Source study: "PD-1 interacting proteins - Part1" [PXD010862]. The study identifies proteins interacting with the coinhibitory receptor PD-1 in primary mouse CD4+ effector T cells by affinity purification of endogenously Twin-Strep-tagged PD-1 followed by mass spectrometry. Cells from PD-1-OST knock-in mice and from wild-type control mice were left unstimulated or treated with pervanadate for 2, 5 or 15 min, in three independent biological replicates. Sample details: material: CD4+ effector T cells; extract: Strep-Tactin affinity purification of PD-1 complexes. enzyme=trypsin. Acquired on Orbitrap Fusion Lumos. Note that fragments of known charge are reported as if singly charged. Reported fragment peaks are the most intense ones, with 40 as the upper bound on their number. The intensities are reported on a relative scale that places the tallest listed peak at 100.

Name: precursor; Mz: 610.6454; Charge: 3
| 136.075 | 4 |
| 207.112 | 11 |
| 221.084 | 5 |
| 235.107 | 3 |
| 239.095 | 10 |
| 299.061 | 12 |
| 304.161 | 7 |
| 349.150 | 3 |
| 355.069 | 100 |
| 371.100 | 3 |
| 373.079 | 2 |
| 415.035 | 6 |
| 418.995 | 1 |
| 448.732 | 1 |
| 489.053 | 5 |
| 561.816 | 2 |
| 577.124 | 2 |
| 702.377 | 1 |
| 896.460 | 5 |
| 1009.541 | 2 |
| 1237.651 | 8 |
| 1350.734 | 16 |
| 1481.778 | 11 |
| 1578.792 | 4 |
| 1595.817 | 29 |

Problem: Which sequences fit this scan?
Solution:
- AYNMLDIIH(cam)AVIDER 90%

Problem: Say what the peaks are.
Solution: 136.075 (imm. Y), 207.112 (a2), 235.107 (b2), 304.161 (y2), 349.150 (b3), 448.732 (y7²⁺), 561.816 (y9²⁺), 702.377 (y6), 896.460 (y7), 1009.541 (y8), 1237.651 (y10), 1350.734 (y11), 1481.778 (y12), 1578.792 (y13-NH3), 1595.817 (y13)

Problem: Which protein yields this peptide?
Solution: Propionyl-CoA carboxylase beta chain, mitochondrial (Pccb, Q99MN9), residues 315 to 329.

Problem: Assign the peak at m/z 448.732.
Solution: m/z 448.732 represents y7²⁺, namely the last 7 residues (HAVIDER), charge 2+.